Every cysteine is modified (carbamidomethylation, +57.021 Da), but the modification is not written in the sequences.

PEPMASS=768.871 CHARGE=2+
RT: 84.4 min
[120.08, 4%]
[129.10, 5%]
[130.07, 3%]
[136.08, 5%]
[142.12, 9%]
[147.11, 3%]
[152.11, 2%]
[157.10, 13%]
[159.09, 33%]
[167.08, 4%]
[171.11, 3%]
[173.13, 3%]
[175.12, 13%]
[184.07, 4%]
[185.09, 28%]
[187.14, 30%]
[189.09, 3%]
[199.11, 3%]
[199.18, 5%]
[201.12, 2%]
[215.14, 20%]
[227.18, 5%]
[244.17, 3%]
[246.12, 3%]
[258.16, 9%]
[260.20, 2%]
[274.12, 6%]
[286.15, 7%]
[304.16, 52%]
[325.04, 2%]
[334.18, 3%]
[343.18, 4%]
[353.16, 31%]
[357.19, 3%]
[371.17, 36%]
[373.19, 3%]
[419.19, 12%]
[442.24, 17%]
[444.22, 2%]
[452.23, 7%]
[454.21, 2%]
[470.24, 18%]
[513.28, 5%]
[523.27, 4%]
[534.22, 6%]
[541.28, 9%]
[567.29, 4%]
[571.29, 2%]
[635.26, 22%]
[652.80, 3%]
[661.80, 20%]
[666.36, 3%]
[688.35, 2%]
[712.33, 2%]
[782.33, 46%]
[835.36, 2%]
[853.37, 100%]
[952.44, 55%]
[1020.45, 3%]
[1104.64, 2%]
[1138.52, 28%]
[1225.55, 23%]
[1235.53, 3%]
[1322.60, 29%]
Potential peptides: {"ITPSWVAFTDDER": 0.99}
Molecular formula: C69H101N17O23 | Calculated mass: 1535.7256 Da | Explained intensity: 85% | Backbone bonds with an ion: 12 of 12 | Taxon: Phaffia rhodozyma | Measured neutral mass: 1535.727 Da
Matched peaks:
[120.08, 4%] <Imm-F>
[129.10, 5%] <?>
[130.07, 3%] <?>
[136.08, 5%] <?>
[142.12, 9%] <?>
[147.11, 3%] <?>
[152.11, 2%] <?>
[157.10, 13%] <int(PS-CO)>
[159.09, 33%] <Imm-W>
[167.08, 4%] <int(PS-H2O)>
[171.11, 3%] <int(VA)>
[173.13, 3%] <?>
[175.12, 13%] <y1+>
[184.07, 4%] <?>
[185.09, 28%] <int(PS)>
[187.14, 30%] <a2+>
[189.09, 3%] <?>
[199.11, 3%] <int(TP)>
[199.18, 5%] <?>
[201.12, 2%] <?>
[215.14, 20%] <b2+>
[227.18, 5%] <?>
[244.17, 3%] <?>
[246.12, 3%] <int(SW-CO)>
[258.16, 9%] <?>
[260.20, 2%] <?>
[274.12, 6%] <int(SW)>
[286.15, 7%] <y2-H2O+>
[304.16, 52%] <y2+>
[325.04, 2%] <?>
[334.18, 3%] <?>
[343.18, 4%] <?>
[353.16, 31%] <int(PSW-H2O)>
[357.19, 3%] <int(WVA)>
[371.17, 36%] <int(PSW)>
[373.19, 3%] <int(SWV)>
[419.19, 12%] <y3+>
[442.24, 17%] <?>
[444.22, 2%] <int(SWVA)>
[452.23, 7%] <?>
[454.21, 2%] <?>
[470.24, 18%] <int(PSWV)>
[513.28, 5%] <?>
[523.27, 4%] <?>
[534.22, 6%] <y4+>
[541.28, 9%] <int(PSWVA)>
[567.29, 4%] <b5-H2O+>
[571.29, 2%] <?>
[635.26, 22%] <y5+>
[652.80, 3%] <y11-H2O++>
[661.80, 20%] <y11++>
[666.36, 3%] <b6-H2O+>
[688.35, 2%] <int(PSWVAF)>
[712.33, 2%] <y12++>
[782.33, 46%] <y6+>
[835.36, 2%] <y7-H2O+>
[853.37, 100%] <y7+>
[952.44, 55%] <y8+>
[1020.45, 3%] <?>
[1104.64, 2%] <?>
[1138.52, 28%] <y9+>
[1225.55, 23%] <y10+>
[1235.53, 3%] <?>
[1322.60, 29%] <y11+>

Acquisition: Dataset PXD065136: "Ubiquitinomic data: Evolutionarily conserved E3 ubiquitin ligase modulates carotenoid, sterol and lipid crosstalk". The origin of the sample is Phaffia rhodozyma. Experimental condition: strain: CBS 6938; genotype: wild type; material: cells; time: 12 h culture; extract: K-ε-GG ubiquitin remnant peptide enrichment. enzyme=trypsin. Setup: Q Exactive HF-X, HCD.